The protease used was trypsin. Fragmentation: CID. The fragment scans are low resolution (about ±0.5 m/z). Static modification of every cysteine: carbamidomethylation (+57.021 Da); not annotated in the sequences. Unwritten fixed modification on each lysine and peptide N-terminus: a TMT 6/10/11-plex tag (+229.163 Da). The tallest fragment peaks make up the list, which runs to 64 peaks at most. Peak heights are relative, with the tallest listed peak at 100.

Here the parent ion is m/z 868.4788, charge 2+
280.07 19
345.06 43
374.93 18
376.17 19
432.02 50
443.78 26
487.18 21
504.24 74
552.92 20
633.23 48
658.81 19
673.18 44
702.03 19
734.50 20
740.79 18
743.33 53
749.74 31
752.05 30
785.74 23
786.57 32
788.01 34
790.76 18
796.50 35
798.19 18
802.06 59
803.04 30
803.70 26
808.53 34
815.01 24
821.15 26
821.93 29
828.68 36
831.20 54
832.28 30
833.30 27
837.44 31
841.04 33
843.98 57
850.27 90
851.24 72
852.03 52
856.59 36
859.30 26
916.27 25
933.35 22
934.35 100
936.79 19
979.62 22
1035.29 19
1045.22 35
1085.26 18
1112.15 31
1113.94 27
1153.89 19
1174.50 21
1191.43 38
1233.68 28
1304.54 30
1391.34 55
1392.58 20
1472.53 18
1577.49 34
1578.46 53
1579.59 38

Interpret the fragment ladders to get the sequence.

At charge 2+, a precursor m/z of 868.4788 gives a neutral mass of 1734.943 Da.

Beginning at water plus a proton (19.018), read the y ions from the C-terminus:
y1 376.17: +357.15 = K(+229.16)
y2 504.24: +128.07 = Q
y3 633.23: +128.99 = E
y5 821.15: +187.92 = a gap (could be G + M, or S + T, in either order)
y6 934.35: +113.20 = L/I
y8 1191.43: +257.08 = a gap (could be A + W, or C(+57.02) + P, or E + Q, or R + T, in either order)
y9 1304.54: +113.11 = L/I
Going from the last y ion to the whole peptide (MH+): 431.41 = a gap (could be A + M, or D + S, or T + T, after taking off the terminal +229.16, in either order)

b series, read from the N-terminus, beginning at a proton (1.007):
b1 345.06: +344.05 = D with the terminal +229.16
b2 432.02: +86.96 = S
b4 673.18: +241.16 = a gap (could be L/I + Q, in either order)

Given the precursor mass, the b ion at 673.18 and the y ion at 1191.43 break bonds that are 127.65 apart: Q
Given the precursor mass, the b ion at 673.18 and the y ion at 934.35 break bonds that are 129.43 apart: E

The steps fix DSLQEL(187.92 Da)EQK, where a mass stands for residues that they leave open. L stands for leucine or isoleucine, which have the same mass.

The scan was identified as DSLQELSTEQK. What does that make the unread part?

187.92 Da is ST, whose residues add up to 188.080.
Whole peptide: calculated 1734.941 Da, measured 1734.943.

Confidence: 0.99
Assigned peaks:
345.06: b1
376.17: y1
432.02: b2
487.18: y2-NH3
504.24: y2
633.23: y3
673.18: b4
821.15: y5
859.30: prec-H2O++
916.27: y6-H2O
934.35: y6
1174.50: y8-NH3
1191.43: y8
1304.54: y9